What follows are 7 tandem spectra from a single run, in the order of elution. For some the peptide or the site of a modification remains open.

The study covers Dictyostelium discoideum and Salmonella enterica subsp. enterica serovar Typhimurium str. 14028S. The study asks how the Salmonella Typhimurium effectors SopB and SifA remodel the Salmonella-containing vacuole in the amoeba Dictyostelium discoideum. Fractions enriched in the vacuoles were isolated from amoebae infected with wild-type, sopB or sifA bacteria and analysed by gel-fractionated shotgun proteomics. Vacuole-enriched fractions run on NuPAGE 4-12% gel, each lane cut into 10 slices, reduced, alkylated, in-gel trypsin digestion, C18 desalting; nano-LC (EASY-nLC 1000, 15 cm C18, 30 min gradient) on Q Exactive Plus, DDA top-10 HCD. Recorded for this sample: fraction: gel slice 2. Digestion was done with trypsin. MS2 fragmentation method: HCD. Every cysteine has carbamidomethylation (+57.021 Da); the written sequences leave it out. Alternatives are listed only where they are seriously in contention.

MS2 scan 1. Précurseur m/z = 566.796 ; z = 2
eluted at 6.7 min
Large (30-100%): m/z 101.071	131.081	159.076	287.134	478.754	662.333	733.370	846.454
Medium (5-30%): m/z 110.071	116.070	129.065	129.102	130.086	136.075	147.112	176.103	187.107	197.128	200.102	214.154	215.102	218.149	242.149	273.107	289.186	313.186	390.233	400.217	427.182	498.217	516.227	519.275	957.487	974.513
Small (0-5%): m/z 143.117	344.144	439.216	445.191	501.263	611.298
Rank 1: SAQLAE(me)ETAAK 0.90
Modified residues: methylation on E6 | Calculated monoisotopic mass: 1131.5772 Da | Measured neutral mass: 1131.577 Da
Assigned peaks:
101.071,imm Q
129.102,y1-H2O
130.086,y1-NH3
131.081,a2
147.112,y1
159.076,b2
187.107,AE(me)-CO internal
200.102,AQ internal
214.154,QL-CO internal
215.102,AE(me) internal
218.149,y2
242.149,QL internal
273.107,E(me)E internal
287.134,b3
289.186,y3
313.186,AQL internal
344.144,AE(me)E internal
390.233,y4
400.217,b4
445.191,AE(me)ET internal
478.754,y9-H2O^2
501.263,y5-H2O
519.275,y5
662.333,y6
733.370,y7
846.454,y8
957.487,y9-NH3
974.513,y9

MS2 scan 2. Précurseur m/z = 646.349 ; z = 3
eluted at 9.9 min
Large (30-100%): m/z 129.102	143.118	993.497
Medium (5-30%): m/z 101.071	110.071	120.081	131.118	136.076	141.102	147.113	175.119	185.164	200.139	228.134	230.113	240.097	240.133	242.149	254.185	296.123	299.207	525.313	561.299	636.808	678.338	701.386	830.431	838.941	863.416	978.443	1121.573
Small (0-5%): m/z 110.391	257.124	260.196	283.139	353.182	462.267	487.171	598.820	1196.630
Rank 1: LQQQLETSNQQLHQLK as its M+1 isotope 0.90
Modified residues: none | Calculated monoisotopic mass: 1935.0174 Da | Measured neutral mass: 1936.025 Da (M+1 peak)
Assigned peaks:
101.071,imm Q
110.071,imm H
129.102,y1-H2O
147.113,y1
242.149,b2
260.196,y2
353.182,b3-NH3
525.313,y4
598.820,y10^2
838.941,y14-H2O^2
1196.630,y10

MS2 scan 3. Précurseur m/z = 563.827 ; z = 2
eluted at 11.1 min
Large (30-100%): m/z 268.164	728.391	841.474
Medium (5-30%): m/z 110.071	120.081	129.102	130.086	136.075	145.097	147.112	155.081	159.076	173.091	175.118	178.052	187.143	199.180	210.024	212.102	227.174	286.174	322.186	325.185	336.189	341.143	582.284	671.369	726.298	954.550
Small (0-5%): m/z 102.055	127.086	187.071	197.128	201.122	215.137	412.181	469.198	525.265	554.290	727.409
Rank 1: ATIIGPNQ(deam)ALK 0.60 or ATIIGPN(deam)QALK 0.35
Measured neutral mass: 1125.639 Da
Assigned peaks for the first candidate:
129.102,y1-H2O
130.086,y1-NH3
145.097,a2
147.112,y1
155.081,b2-H2O
173.091,b2
187.143,TI-CO internal
197.128,TI-H2O internal
199.180,II-CO internal
212.102,PN internal
215.137,TI internal
227.174,II internal
268.164,b3-H2O
286.174,b3
336.189,y6^2
341.143,PNQ(deam) internal
412.181,PNQ(deam)A internal
525.265,PNQ(deam)AL internal
671.369,y6
728.391,y7
841.474,y8
954.550,y9

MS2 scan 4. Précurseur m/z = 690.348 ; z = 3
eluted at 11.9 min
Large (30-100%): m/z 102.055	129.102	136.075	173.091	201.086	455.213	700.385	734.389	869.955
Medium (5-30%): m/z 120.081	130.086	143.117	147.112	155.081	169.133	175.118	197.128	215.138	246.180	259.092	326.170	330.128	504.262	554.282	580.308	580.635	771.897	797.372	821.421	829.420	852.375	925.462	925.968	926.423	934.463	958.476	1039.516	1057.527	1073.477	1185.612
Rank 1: AEEPVEEVKVEEPVEEVK as its M+1 isotope 0.99
Modified residues: none | Calculated monoisotopic mass: 2067.0259 Da | Measured neutral mass: 2068.022 Da (M+1 peak)
Assigned peaks:
102.055,imm E
129.102,y1-H2O
130.086,y1-NH3
147.112,y1
169.133,PV-CO internal
173.091,a2
197.128,PV internal
201.086,b2
246.180,y2
259.092,EE internal
326.170,EPV internal
330.128,b3
455.213,EEPV internal
504.262,y4
554.282,PVEEV internal
580.308,y15^3
700.385,y6
771.897,y13^2
821.421,y14^2
829.420,y7
869.955,y15^2
925.462,y16-H2O^2
925.968,y16-NH3^2
934.463,y16^2
958.476,y8
1039.516,y9-H2O
1057.527,y9

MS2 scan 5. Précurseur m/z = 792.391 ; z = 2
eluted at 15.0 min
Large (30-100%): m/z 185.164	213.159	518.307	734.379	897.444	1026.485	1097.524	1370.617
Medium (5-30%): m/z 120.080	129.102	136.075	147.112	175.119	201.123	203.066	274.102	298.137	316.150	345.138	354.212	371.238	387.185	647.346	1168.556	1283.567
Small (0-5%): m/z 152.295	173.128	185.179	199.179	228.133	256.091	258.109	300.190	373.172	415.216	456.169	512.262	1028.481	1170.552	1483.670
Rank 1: VLSDAAEYSEFPVR as its M+1 isotope 0.99
Modified residues: none | Calculated monoisotopic mass: 1581.7675 Da | Measured neutral mass: 1582.767 Da (M+1 peak)
Assigned peaks:
120.080,imm F
136.075,imm Y
173.128,LS-CO internal
175.119,y1
185.164,a2
201.123,LS internal
203.066,SD internal
213.159,b2
256.091,SDA-H2O internal
258.109,DAA internal
274.102,SDA internal
298.137,LSD-H2O internal
300.190,b3
316.150,LSD internal
345.138,SDAA internal
354.212,y3-NH3
371.238,y3
387.185,LSDA internal
415.216,b4
518.307,y4
647.346,y5
734.379,y6
897.444,y7
1026.485,y8
1097.524,y9
1168.556,y10
1370.617,y12

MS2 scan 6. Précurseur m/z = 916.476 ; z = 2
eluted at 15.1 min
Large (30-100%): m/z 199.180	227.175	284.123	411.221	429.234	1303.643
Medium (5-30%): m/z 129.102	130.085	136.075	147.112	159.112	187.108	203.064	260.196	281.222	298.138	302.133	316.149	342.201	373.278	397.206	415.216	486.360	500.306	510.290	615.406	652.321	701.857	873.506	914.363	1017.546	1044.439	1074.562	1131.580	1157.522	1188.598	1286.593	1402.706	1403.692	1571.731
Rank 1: LIDSVN(deam)GGGGSGSNELLIK as its M+1 isotope 0.90
Modified residues: deamidation on N6 | Calculated monoisotopic mass: 1829.9371 Da | Measured neutral mass: 1830.937 Da (M+1 peak)
Assigned peaks:
129.102,y1-H2O
130.085,y1-NH3
147.112,y1
159.112,SV-CO internal
187.108,SV internal
199.180,a2
203.064,DS internal
227.175,b2
260.196,y2
284.123,DSV-H2O internal
298.138,IDS-H2O internal
302.133,DSV internal
316.149,IDS internal
342.201,b3
373.278,y3
411.221,b4-H2O
415.216,IDSV internal
429.234,b4
486.360,y4
510.290,b5-H2O
615.406,y5
652.321,y14^2
701.857,y15^2
873.506,y8
1017.546,y10
1074.562,y11
1131.580,y12
1188.598,y13
1286.593,y14-NH3
1303.643,y14
1402.706,y15
1571.731,b17

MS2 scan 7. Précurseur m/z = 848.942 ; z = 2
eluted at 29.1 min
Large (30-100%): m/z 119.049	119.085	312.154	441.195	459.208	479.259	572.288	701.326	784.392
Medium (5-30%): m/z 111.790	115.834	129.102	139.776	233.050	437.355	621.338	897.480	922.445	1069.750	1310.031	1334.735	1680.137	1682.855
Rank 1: (fo)-SITELEVLYAAFQGK 0.90
Modified residues: formylation on the N-terminus | Calculated monoisotopic mass: 1695.8720 Da | Measured neutral mass: 1695.869 Da
Assigned peaks:
129.102,y1-H2O
312.154,b3-H2O
441.195,b4-H2O
459.208,b4
479.259,y4
572.288,b5
621.338,y6
701.326,b6
784.392,y7
897.480,y8